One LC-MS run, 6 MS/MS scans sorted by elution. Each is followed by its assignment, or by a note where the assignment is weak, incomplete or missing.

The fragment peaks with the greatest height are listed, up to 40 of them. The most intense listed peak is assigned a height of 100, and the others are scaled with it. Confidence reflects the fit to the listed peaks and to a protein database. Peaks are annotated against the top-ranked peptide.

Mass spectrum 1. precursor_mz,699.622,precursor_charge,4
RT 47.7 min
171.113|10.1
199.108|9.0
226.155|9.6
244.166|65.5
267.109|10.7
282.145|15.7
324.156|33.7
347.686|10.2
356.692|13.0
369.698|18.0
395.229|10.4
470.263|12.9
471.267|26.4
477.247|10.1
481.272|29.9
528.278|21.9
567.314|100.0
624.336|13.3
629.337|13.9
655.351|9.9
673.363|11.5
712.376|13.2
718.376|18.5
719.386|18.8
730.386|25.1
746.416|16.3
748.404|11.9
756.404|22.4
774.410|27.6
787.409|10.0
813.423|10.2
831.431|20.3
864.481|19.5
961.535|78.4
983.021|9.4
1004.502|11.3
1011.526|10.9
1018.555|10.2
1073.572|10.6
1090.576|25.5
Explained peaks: -
Possible identities: no confident match

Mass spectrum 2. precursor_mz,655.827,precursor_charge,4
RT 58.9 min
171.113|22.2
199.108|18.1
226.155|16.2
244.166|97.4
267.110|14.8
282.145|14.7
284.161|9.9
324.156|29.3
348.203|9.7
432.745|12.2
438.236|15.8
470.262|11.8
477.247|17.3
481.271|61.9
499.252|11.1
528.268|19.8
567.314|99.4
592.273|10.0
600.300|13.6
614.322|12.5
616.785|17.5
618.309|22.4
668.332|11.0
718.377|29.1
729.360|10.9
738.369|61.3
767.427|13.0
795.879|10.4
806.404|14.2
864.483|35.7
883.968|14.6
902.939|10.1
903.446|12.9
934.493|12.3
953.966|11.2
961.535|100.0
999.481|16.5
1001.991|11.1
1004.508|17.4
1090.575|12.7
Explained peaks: y_2 = 244.166, y_4 = 470.262, y_5 = 567.314, y_5^2 = 284.161, y_7 = 767.427, y_8 = 864.483, y_8^2 = 432.745, y_9 = 961.535, y_9^2 = 481.271, y_10 = 1090.575, y_11^2 = 614.322, y_14^2 = 795.879, y_16^2 = 902.939, y_18^2 = 1001.991, y_18^3 = 668.332, b_6 = 618.309, y_2-H2O = 226.155, b_5-H2O = 499.252, b_6-H2O = 600.300, int. TP-CO = 171.113, int. TP = 199.108, int. HE = 267.110, int. PPS = 282.145, int. EPP = 324.156, int. PIH = 348.203, int. PIHE = 477.247, y_16^2 isotope = 903.446
Possible identities:
1) KADTTTPTTIDPIHEPPSLPPEPK with a calcium ion in place of two protons (+37.947 Da) (unlocalised), good, 90%

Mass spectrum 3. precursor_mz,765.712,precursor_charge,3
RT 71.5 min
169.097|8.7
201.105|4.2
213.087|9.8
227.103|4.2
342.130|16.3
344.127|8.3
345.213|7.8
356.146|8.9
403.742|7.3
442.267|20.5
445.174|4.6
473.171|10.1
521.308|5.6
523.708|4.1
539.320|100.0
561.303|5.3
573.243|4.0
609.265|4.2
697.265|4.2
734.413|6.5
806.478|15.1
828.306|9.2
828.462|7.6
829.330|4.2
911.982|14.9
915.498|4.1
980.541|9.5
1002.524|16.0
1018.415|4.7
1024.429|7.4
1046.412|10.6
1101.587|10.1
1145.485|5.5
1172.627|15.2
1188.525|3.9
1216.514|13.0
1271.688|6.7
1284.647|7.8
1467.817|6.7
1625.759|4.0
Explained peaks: -
Possible identities: none found

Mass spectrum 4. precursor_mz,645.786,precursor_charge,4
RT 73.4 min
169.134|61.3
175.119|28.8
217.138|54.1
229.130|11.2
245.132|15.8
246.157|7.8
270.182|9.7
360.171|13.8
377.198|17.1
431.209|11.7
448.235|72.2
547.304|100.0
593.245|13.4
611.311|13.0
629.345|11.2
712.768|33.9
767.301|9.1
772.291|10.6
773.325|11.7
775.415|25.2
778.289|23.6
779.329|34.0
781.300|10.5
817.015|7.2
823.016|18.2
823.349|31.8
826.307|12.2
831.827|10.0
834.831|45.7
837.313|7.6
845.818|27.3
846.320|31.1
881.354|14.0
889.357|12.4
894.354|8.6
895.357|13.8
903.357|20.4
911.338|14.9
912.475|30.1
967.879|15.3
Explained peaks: y_1 = 175.119, y_2 = 246.157, y_3 = 377.198, y_4 = 448.235, y_5 = 547.304, y_7 = 775.415, y_8 = 912.475, y_20^3 = 823.016, b_2 = 245.132, b_13^2 = 834.831, b_14^2 = 903.357, b_15^2 = 967.879, y_2-NH3 = 229.130, y_3-NH3 = 360.171, y_4-NH3 = 431.209, y_6-NH3 = 629.345, b_14-H2O^2 = 894.354, a_2 = 217.138, int. VVA = 270.182, y_20^3 isotope = 823.349
Possible identities:
1) LMFSNC[+57.0215]YKYNPPDHEVVAMAR + a calcium ion in place of two protons (+37.947 Da) (site open), good, 90%

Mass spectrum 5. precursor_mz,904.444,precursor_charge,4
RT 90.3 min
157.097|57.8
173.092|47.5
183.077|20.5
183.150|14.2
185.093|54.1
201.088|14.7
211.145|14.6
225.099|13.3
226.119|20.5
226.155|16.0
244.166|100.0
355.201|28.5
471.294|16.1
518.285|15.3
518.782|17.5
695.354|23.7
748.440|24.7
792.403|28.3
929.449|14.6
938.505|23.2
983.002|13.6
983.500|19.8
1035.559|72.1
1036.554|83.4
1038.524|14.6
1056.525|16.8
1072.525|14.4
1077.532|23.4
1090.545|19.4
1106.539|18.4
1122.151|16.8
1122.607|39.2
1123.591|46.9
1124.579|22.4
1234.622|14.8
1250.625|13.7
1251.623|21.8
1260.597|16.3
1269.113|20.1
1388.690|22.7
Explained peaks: y_2 = 244.166, y_4 = 471.294, y_8 = 938.505, y_9 = 1035.559, y_9^2 = 518.285, y_10 = 1122.607, y_11 = 1251.623, y_12 = 1388.690, y_17^2 = 983.002, y_19^2 = 1090.545, y_28^3 = 1077.532, y_29^3 = 1106.539, b_2 = 201.088, y_2-H2O = 226.155, y_3-NH3 = 355.201, y_11-NH3 = 1234.622, y_18-NH3^2 = 1038.524, b_2-H2O = 183.077, a_2 = 173.092, int. PS-CO = 157.097, int. PL-CO = 183.150, int. PS = 185.093, int. PL = 211.145, int. HS = 225.099, int. PQ = 226.119, int. PLM[+15.9949]IHS = 695.354, y_9^2 isotope = 518.782, y_17^2 isotope = 983.500, y_9 isotope = 1036.554
Possible identities:
1) EAPSPLM[+15.9949]IHSPQMSQFQSLTHQ[+0.9840]SPPQQNVQPK, fair, 70%
2) EAPSPLM[+15.9949]IHSPQMSQFQ[+0.9840]SLTHQSPPQQNVQPK, speculative, 5%
The site of the modification is ambiguous.

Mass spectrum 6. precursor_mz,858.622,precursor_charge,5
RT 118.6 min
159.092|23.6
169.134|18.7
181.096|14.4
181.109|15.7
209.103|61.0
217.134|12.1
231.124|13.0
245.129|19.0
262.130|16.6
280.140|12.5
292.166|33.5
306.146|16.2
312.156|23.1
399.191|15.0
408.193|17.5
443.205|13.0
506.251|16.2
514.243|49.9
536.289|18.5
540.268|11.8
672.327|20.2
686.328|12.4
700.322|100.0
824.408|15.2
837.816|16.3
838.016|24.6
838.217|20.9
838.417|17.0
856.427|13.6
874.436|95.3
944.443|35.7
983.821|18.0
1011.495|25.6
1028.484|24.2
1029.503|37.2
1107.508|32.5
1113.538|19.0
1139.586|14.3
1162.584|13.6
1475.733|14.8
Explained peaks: -
Possible identities: no confident match

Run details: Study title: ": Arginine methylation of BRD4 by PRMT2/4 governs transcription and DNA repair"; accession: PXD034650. The biological material was derived from Homo sapiens. Experimental condition: strain: HEK293T; material: Myc-BRD4 immunoprecipitate gel band; genotype: overexpression of Myc-BRD4. For digestion, trypsin was used. Instrument: Orbitrap Fusion Lumos; fragmentation: HCD.